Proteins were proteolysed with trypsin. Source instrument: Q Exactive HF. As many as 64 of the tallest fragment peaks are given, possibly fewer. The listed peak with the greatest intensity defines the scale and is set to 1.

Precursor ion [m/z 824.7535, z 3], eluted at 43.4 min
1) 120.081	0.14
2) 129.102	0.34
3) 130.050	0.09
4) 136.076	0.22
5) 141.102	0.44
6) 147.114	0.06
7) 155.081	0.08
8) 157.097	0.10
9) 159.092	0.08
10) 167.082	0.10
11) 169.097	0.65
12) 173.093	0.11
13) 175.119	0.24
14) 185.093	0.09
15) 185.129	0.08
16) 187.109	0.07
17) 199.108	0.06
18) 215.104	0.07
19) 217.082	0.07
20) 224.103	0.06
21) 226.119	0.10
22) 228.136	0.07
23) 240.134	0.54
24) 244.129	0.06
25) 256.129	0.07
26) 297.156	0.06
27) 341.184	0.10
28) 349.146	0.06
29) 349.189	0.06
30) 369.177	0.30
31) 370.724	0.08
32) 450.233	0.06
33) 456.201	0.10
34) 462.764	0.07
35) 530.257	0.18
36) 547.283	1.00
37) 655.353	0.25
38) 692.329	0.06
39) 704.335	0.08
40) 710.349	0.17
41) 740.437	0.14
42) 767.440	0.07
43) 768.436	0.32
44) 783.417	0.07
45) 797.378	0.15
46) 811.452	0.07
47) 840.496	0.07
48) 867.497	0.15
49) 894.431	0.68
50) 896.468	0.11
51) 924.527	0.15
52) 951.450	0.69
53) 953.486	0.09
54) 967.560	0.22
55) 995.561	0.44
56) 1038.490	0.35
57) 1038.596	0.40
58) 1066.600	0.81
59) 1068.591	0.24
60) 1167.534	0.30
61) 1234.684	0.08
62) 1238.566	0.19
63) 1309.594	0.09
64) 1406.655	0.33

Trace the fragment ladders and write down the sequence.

The precursor sits at m/z 824.7535 with charge 3+, so the neutral mass is 2471.239 Da.

y ions: C-terminus first, starting mass water plus a proton (19.018):
y1 175.119: +156.101 = R
y3 349.189: +174.070 = a gap consistent with S + S
y4 450.233: +101.044 = T
y5 547.283: +97.050 = P
y6 710.349: +163.066 = Y
y7 797.378: +87.029 = S
y8 894.431: +97.053 = P
y9 951.450: +57.019 = G
y10 1038.490: +87.040 = S
y11 1167.534: +129.044 = E
y12 1238.566: +71.032 = A
y13 1309.594: +71.028 = A
y14 1406.655: +97.061 = P
Step from the last y ion to MH+: 1065.59 = a gap of unknown composition

b series, N-terminal end first, starting from the mass of a proton (1.007):
b2 185.129: +184.122 = a gap, perhaps A + L/I
b 655.353: +470.224 = a gap of unknown composition
b 768.436: +113.083 = L/I
b 867.497: +99.061 = V
b 924.527: +57.030 = G
b 995.561: +71.034 = A
b 1066.600: +71.039 = A
b 1234.684: +168.084 = a gap, perhaps A + P

So far the sequence reads [gap 184.122][gap 470.224]LVGAAPAAESGPSYPT[gap 174.070]R, with masses in place of the unread parts. Leu and Ile weigh the same, so both are written L.

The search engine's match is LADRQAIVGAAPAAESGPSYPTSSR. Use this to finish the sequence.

Gap 184.122 -> LA (184.121)
Gap 470.224 -> DRQA (470.224)
Gap 174.070 -> SS (174.064)
Whole peptide: calculated 2471.240 Da, measured 2471.239.

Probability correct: 99%
What each peak is: int(VG-CO) = 129.102, Imm-Y = 136.076, int(AP-CO) = 141.102, int(GP) = 155.081, int(VG) = 157.097, int(PS-H2O) = 167.082, int(AP) = 169.097, y1 = 175.119, int(PS) = 185.093, b2 = 185.129, int(PT) = 199.108, int(ES) = 217.082, int(VGA) = 228.136, int(AAP) = 240.134, int(GAAP) = 297.156, y3 = 349.189, int(PAAE) = 369.177, y4 = 450.233, b9++ = 462.764, y5-NH3 = 530.257, y5 = 547.283, b6 = 655.353, y6-H2O = 692.329, y6 = 710.349, a7 = 740.437, b7 = 768.436, y7 = 797.378, b8 = 867.497, y8 = 894.431, b9 = 924.527, y9 = 951.450, b10 = 995.561, y10 = 1038.490, b11 = 1066.600, y11 = 1167.534, b13 = 1234.684, y12 = 1238.566, y13 = 1309.594, y14 = 1406.655